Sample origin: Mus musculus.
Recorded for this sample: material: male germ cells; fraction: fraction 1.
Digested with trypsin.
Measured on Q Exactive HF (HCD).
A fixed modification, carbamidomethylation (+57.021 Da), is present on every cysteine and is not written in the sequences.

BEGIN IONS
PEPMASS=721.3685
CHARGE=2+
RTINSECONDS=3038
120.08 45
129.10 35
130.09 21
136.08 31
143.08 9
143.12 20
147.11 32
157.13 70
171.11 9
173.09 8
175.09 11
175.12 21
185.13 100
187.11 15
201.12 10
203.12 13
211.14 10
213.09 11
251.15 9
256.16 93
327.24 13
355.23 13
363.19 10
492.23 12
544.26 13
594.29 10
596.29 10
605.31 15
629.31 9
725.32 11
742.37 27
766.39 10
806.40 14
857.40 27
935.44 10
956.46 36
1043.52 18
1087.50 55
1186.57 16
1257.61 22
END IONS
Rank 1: ALAVMVDHLESEK
ID confidence: very strong, 99%
Modified residues: none
Molecular formula: C62H104N16O21S
Error: -4.0 ppm
From protein: Cytoskeleton-associated protein 5 (Ckap5, A2AGT5)
Residues: 1223-1235
Protein's organism: Mus musculus
Neutral mass: 1440.722 Da
Fragment matches: {"y1-H2O": 129.10, "y1-NH3": 130.09, "internal AV-CO": 143.12, "y1": 147.11, "a2": 157.13, "internal AV": 171.11, "b2": 185.13, "internal HL": 251.15, "b3": 256.16, "a4": 327.24, "b4": 355.23, "y3": 363.19, "y4": 492.23, "y9++": 544.26, "y5": 605.31, "y11++": 629.31, "y6": 742.37, "y7": 857.40, "y8": 956.46, "y9": 1087.50, "y10": 1186.57, "y11": 1257.61}